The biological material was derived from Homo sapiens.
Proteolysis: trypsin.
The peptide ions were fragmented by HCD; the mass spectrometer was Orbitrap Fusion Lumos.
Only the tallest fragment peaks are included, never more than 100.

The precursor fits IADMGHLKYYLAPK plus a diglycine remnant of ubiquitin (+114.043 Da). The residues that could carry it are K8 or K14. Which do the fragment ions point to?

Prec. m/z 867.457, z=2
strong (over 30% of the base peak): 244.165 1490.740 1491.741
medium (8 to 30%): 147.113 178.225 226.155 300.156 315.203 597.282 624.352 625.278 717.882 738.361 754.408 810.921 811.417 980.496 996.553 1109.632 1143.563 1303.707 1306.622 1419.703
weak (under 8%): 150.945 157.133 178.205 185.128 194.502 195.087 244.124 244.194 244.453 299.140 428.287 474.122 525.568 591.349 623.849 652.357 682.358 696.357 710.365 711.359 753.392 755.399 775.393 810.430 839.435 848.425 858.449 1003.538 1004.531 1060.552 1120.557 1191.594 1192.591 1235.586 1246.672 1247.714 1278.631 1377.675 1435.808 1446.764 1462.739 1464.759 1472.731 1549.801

The location is K8: IADMGHLK[GG]YYLAPK. On the basis of y2 at 244.165, y3 at 315.203 and b12 at 1490.740, the site that fits is K8, not K14.

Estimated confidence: 0.99
Peak annotations: 147.113 y1, 157.133 a2, 185.128 b2, 195.087 internal GH, 226.155 y2-H2O, 244.165 y2, 300.156 b3, 315.203 y3, 428.287 y4, 591.349 y5, 597.282 a6, 623.849 y9^2+, 624.352 y9^2+ 13C, 625.278 b6, 652.357 y10^2+, 682.358 internal LK[GG]YY, 710.365 b11^2+, 717.882 y11^2+, 738.361 b7, 754.408 y6, 775.393 y12^2+, 810.921 y13^2+, 811.417 y13^2+ 13C, 858.449 prec-H2O^2+, 980.496 b8, 996.553 y7, 1109.632 y8, 1143.563 b9, 1278.631 a10, 1303.707 y10, 1306.622 b10, 1419.703 b11, 1462.739 a12, 1472.731 b12-H2O, 1490.740 b12, 1491.741 b12 13C, 1549.801 y12